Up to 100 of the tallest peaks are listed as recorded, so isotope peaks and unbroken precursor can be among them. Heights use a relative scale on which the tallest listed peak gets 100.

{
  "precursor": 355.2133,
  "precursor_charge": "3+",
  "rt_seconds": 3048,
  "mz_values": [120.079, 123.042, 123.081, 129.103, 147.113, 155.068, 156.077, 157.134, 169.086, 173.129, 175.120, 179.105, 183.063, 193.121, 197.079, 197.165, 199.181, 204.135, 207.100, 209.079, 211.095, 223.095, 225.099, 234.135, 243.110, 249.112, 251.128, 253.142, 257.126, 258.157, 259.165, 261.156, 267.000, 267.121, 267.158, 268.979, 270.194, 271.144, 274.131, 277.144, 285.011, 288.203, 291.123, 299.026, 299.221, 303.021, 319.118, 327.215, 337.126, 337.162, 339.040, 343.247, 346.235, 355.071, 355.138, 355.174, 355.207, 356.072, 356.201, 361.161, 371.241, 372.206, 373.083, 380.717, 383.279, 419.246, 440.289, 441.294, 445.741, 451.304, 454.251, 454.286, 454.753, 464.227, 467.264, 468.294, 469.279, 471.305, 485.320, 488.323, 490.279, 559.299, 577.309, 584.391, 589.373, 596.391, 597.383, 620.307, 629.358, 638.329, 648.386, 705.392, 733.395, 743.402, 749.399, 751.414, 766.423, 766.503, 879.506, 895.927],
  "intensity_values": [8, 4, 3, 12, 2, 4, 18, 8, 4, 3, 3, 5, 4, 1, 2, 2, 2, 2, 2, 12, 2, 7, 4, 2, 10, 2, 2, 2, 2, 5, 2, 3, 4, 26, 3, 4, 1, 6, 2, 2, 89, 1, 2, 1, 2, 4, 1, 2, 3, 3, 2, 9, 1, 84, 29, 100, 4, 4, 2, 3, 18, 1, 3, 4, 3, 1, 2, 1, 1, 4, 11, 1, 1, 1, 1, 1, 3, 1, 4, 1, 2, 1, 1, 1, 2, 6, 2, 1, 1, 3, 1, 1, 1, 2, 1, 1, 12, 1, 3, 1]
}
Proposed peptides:
1. KILQNPITH 0.80
Neutral mass: 1062.618 Da
Ions assigned:
m/z 156.08: y1
m/z 234.14: y4++
m/z 257.13: y2
m/z 467.26: y4

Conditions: The biological source of the sample is Homo sapiens. Protease: none. MS instrument: orbitrap.